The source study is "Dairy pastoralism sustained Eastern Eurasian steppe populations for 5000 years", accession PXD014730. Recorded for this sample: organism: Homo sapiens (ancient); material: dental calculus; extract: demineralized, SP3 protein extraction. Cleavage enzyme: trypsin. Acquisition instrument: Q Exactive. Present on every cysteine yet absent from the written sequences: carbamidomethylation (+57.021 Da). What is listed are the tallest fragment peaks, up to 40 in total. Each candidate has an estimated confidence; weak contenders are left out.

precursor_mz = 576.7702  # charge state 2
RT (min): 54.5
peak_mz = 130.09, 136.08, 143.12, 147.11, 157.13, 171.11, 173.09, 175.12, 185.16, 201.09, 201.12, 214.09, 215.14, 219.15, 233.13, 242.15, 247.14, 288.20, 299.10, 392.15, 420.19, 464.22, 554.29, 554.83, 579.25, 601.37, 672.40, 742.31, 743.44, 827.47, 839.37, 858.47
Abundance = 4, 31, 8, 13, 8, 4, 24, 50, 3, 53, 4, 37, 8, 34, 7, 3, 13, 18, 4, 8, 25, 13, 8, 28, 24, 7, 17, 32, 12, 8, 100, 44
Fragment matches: y6 at 839.37; b2 at 201.09; y1 at 175.12; y5 at 742.31; imm. Y at 136.08; y6 2+ at 420.19; y4 at 579.25; a2 at 173.09; y3 at 464.22
Possible peptides:
  AELPYDAW[+31.9898]R	90%
Elemental formula: C52H73N13O17 | Monoisotopic mass: 1151.5247 Da | Error: +1.0 ppm | Explained intensity: 54% | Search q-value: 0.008 | Measured neutral mass: 1151.526 Da | Stretches of unproven order: A1-E2, A7-W8